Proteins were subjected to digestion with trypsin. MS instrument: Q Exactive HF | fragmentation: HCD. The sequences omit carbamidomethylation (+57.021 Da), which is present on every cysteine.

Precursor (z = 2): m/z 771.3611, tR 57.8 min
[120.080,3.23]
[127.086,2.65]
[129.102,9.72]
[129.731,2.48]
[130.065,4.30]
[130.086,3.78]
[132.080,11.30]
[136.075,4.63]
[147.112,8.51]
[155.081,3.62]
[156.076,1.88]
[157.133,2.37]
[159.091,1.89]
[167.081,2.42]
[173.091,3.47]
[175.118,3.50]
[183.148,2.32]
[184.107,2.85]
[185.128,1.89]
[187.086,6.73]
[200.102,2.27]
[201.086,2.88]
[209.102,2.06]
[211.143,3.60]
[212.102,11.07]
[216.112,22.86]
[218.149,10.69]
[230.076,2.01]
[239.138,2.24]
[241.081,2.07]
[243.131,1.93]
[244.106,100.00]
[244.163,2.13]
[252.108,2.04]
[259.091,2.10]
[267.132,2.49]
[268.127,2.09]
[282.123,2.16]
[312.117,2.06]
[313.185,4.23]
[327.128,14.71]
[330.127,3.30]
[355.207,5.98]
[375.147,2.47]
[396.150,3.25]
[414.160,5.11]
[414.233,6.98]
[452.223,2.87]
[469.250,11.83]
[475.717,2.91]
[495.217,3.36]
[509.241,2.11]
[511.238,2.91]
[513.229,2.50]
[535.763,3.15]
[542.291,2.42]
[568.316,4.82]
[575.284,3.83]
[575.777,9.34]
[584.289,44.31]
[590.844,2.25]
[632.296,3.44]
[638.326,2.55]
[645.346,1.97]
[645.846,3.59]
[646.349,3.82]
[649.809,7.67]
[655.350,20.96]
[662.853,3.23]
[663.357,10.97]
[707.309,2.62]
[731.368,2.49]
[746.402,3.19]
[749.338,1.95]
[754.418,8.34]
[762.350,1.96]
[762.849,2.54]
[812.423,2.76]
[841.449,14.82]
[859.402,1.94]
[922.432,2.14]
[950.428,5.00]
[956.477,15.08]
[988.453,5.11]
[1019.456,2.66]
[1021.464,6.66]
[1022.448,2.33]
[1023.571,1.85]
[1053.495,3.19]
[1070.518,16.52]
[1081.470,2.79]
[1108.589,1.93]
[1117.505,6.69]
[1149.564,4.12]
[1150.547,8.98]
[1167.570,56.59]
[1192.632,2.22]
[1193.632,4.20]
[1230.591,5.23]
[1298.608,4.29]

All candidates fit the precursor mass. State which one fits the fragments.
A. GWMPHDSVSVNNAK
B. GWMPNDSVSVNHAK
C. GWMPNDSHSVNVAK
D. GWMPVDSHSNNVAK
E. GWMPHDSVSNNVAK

It is B, GWMPNDSVSVNHAK.

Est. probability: 99%
Assignments: 129.102 (y1-H2O) | 130.086 (y1-NH3) | 147.112 (y1) | 159.091 (W immonium) | 184.107 (int(PN-CO)) | 209.102 (int(HA)) | 212.102 (int(PN)) | 216.112 (a2) | 218.149 (y2) | 230.076 (int(ND)) | 244.106 (b2) | 252.108 (int(NH)) | 327.128 (int(PND)) | 355.207 (y3) | 375.147 (b3) | 414.160 (int(PNDS)) | 452.223 (y4-NH3) | 469.250 (y4) | 513.229 (int(PNDSV)) | 535.763 (y10++) | 568.316 (y5) | 575.284 (y11-H2O++) | 575.777 (y11-NH3++) | 584.289 (y11++) | 638.326 (y6-NH3) | 649.809 (y12++) | 655.350 (y6) | 754.418 (y7) | 762.350 (precursor-H2O++) | 762.849 (precursor-NH3++) | 841.449 (y8) | 956.477 (y9) | 1053.495 (y10-NH3) | 1070.518 (y10) | 1149.564 (y11-H2O) | 1150.547 (y11-NH3) | 1167.570 (y11) | 1298.608 (y12)